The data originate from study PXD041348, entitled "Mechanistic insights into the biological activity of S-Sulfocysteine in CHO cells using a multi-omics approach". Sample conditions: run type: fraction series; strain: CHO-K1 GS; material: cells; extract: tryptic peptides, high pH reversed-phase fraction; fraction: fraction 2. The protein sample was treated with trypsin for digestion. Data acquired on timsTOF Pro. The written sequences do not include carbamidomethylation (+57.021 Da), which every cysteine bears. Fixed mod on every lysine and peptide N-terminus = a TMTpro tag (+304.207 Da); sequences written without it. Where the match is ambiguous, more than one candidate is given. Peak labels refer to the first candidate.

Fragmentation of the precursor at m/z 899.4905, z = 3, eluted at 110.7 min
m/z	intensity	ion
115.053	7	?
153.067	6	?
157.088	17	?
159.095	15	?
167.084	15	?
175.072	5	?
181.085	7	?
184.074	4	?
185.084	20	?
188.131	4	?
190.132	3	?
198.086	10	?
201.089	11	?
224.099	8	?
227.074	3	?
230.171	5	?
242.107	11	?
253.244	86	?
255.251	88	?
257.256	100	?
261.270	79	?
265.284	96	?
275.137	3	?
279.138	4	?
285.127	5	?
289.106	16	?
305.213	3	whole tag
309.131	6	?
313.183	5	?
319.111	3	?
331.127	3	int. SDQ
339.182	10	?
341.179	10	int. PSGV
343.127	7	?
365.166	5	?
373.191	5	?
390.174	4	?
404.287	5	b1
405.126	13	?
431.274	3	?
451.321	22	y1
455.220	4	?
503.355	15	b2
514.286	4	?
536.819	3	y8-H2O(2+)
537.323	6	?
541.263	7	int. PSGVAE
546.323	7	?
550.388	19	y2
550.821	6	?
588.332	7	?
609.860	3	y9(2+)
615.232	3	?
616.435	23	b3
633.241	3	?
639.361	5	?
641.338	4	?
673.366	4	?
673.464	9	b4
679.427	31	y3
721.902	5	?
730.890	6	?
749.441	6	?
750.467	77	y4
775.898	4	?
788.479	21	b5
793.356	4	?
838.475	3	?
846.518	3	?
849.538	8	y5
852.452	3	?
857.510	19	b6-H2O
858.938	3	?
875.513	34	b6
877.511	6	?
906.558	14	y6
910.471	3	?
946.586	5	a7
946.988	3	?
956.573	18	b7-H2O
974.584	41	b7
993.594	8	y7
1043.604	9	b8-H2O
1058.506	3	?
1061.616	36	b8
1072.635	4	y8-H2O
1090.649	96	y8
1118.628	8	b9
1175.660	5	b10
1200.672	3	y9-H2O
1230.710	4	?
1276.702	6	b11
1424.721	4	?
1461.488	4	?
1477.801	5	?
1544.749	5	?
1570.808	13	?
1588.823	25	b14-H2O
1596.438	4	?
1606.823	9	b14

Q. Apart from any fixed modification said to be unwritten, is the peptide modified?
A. Nope.

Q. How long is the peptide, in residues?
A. A total of 22 residues.

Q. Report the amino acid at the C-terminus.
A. Lysine, K.

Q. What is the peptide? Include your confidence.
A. VVLGDSVSGGTSDQPSGVAEVK
Posterior probability: 99%